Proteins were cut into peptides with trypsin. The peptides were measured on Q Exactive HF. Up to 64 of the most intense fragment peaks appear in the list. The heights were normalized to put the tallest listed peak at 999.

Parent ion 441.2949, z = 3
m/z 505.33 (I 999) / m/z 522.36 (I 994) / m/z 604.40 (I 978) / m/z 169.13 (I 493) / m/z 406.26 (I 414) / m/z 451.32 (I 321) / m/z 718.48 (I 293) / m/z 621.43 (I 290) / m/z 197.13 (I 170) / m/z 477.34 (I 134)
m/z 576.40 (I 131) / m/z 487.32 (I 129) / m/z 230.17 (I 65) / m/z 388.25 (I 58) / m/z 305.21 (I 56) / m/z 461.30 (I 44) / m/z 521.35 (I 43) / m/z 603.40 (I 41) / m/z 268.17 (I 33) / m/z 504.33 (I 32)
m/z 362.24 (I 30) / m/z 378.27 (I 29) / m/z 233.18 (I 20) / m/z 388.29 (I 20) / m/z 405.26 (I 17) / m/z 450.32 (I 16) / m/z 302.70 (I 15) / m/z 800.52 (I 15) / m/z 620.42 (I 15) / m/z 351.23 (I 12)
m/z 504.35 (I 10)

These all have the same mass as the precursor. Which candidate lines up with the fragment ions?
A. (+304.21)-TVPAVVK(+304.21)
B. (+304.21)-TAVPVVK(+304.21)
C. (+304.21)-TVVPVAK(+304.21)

The answer is (+304.21)-TVVPVAK(+304.21), option C.

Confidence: high, 99%
Ions assigned: 169.13 (int VP-CO) | 197.13 (int VP) | 268.17 (int PVA) | 302.70 (y3-NH3(2+)) | 305.21 (intact tag) | 351.23 (y4-NH3(2+)) | 378.27 (a1) | 406.26 (b1) | 451.32 (y1) | 477.34 (a2) | 487.32 (b2-H2O) | 505.33 (b2) | 522.36 (y2) | 576.40 (a3) | 604.40 (b3) | 621.43 (y3) | 718.48 (y4) | 800.52 (b5)